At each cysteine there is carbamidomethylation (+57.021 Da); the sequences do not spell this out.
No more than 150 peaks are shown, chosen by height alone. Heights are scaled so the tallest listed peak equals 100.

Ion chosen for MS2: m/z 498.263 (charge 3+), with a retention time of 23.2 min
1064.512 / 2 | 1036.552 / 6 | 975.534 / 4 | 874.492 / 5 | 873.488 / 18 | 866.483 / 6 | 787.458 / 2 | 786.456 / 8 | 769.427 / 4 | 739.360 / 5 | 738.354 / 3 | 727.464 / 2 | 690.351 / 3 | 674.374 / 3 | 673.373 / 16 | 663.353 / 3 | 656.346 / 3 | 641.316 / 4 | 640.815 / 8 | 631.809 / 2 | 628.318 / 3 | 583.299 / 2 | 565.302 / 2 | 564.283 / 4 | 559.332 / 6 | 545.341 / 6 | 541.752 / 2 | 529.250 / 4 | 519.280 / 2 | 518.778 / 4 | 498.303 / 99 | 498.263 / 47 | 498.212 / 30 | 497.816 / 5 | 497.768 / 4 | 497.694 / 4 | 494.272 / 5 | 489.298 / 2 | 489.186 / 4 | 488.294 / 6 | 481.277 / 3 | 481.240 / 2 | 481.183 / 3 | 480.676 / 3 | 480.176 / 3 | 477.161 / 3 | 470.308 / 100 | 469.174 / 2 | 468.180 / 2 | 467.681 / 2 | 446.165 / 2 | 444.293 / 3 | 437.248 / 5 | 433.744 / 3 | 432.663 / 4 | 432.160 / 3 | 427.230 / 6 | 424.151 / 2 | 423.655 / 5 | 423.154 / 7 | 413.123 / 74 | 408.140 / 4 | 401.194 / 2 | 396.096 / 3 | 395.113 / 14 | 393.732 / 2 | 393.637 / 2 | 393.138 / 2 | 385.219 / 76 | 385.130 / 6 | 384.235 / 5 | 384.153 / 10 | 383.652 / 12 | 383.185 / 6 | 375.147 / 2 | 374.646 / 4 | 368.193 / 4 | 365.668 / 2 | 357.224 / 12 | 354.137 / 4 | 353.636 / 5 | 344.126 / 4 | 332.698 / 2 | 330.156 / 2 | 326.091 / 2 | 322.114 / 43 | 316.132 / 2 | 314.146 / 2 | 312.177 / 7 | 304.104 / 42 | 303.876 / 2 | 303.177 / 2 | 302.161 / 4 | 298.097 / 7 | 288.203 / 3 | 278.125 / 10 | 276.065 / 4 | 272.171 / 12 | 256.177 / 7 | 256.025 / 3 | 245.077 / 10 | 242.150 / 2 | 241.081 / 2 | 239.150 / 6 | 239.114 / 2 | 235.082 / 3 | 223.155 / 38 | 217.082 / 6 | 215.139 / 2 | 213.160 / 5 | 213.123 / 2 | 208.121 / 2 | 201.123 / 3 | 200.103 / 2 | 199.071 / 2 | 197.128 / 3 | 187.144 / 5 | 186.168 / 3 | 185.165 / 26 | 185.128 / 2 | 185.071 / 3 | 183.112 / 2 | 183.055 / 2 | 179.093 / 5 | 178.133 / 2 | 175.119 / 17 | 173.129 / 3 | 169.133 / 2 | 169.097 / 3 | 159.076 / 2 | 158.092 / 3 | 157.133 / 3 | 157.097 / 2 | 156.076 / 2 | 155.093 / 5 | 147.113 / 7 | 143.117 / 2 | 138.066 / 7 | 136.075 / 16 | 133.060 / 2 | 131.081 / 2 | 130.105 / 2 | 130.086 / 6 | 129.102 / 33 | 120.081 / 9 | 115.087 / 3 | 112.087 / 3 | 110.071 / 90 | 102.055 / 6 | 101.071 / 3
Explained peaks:
Q immonium 101.07
E immonium 102.06
R-NH3 immonium 112.09
Y immonium 136.08
y1-NH3 158.09
y1 175.12
a2 185.17
a2 M+1 186.17
b2 213.16
y2 303.18
y7-NH3 2+ 385.22
y7 2+ 393.73
internal-DEY 408.14
y8 2+ 437.25
y4 488.29
y4 M+1 489.30
parent 3+ 498.26
y9 2+ 518.78
y9 2+ M+1 519.28
y5 559.33
y10 2+ 583.30
y11-H2O 2+ 631.81
y11 2+ 640.82
y11 2+ M+1 641.32
y6-NH3 656.35
y6 673.37
y6 M+1 674.37
y12 2+ 690.35
y7-NH3 769.43
y7 786.46
y7 M+1 787.46
y8 873.49
y8 M+1 874.49
y9 1036.55
Candidate sequences:
1. LVDEYSLNAGKQR 99%
PTMs: none; Elemental formula: C64H105N19O22; Calculated mass: 1491.7682 Da; Matched intensity: 25%; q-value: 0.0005; Protein's organism: Homo sapiens; Neutral mass: 1491.767 Da; Residues whose order the peaks leave open: G10-K11

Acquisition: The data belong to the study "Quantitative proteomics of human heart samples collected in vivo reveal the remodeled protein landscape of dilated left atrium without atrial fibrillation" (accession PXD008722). The sample was obtained from Homo sapiens. Sample conditions: material: right atrium biopsy; clinical group: mitral valve regurgitation; fraction: 10. Protease: trypsin. Instrument: Q Exactive (fragmentation by HCD).